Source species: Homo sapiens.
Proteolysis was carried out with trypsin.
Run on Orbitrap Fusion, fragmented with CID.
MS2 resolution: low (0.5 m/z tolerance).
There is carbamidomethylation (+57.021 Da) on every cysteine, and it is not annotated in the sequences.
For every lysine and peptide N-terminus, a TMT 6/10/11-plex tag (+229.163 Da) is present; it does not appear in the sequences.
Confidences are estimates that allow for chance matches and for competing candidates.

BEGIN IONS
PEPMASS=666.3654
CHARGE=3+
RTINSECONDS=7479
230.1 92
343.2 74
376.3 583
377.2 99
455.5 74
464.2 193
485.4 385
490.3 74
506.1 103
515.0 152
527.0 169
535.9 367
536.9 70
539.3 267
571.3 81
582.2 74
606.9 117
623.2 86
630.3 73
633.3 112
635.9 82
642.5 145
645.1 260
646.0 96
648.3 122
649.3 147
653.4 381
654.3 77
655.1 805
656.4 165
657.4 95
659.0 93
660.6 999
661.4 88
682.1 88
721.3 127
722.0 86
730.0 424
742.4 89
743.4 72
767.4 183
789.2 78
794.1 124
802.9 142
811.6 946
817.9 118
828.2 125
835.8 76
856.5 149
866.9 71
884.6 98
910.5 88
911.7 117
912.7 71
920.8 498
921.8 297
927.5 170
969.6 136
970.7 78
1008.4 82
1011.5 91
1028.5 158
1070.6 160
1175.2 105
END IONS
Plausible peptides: {"AAGILSNLTCNNYK": 0.99}
Mods: only the fixed ones
Monoisotopic mass: 1996.0817 Da
Precursor mass error: -3.7 ppm
Bonds covered: 8 of 13
From protein: Catenin beta-1 (CTNNB1, P35222)
Protein's organism: Homo sapiens
Observed mass: 1996.074 Da
Termini: one end was not made by the enzyme
Fragment assignments: 376.3 -> y(1) | 377.2 -> y(1) M+1 | 464.2 -> y(5)++ | 485.4 -> b(8)++ | 515.0 -> y(6)++ | 527.0 -> b(9)-H2O++ | 535.9 -> b(9)++ | 539.3 -> y(2) | 571.3 -> y(7)++ | 606.9 -> b(10)-H2O++ | 653.4 -> y(3) | 654.3 -> y(3) M+1 | 660.6 -> p-H2O+++ | 730.0 -> b(12)++ | 742.4 -> b(6) | 767.4 -> y(4) | 811.6 -> b(13)++ | 856.5 -> b(7) | 910.5 -> y(5)-NH3 | 927.5 -> y(5) | 969.6 -> b(8) | 970.7 -> b(8) M+1 | 1011.5 -> y(6)-NH3 | 1028.5 -> y(6) | 1070.6 -> b(9)